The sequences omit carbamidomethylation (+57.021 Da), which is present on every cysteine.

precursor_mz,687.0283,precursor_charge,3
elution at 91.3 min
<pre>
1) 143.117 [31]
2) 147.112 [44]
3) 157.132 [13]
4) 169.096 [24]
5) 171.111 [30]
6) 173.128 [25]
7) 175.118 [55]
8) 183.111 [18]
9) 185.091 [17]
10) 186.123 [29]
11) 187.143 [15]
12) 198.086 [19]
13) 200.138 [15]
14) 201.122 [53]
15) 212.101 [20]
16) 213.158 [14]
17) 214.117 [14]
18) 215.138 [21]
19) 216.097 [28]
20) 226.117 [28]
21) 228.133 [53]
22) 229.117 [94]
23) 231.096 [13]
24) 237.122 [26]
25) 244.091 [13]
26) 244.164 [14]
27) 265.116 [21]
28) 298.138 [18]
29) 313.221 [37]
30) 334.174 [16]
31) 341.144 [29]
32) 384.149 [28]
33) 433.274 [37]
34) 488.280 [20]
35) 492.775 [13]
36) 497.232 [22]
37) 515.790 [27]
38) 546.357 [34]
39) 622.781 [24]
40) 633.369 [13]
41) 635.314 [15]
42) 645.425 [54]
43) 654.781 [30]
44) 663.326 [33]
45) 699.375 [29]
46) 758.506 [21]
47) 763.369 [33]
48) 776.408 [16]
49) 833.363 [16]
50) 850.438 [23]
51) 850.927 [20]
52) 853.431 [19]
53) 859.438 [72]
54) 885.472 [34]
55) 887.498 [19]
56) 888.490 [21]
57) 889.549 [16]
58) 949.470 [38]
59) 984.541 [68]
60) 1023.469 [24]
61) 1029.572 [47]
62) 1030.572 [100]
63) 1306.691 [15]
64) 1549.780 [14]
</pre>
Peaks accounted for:
ion	m/z
y1	147.112
y4	433.274
y5	546.357
y6	645.425
y7	758.506
y8	889.549
y12	1306.691
y14	1549.780
y16++	859.438
b2	229.117
y16-H2O++	850.438
y16-NH3++	850.927
b10-H2O	1023.469
a2	201.122
int(PAE)	298.138
Top hit: IDLPAENSNSEMIVITGKK
Reliability: 99%
Alternative assignments: none found
Chemical formula: C88H151N23O31S; Calculated mass: 2058.0667 Da; Precursor error: -1.8 ppm; Explained intensity: 29%; Backbone bonds with an ion: 10 of 18; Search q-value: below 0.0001; Taxon: Sparus aurata; Measured neutral mass: 2058.063 Da; Residues the ladder does not order: I1-D2, P4-A5, E6-N7, S8-E11, T16-K18

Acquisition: Source species: Sparus aurata. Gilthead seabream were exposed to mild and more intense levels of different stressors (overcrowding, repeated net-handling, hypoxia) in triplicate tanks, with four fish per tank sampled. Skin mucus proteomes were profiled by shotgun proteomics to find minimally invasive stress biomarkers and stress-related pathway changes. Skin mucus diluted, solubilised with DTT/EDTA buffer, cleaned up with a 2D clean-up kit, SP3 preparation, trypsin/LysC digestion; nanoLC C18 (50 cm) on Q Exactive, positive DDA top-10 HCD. Conditions of this sample: material: skin mucus; treatment: hypoxia. The digestion used trypsin. Tandem mass spectra were obtained on Q Exactive.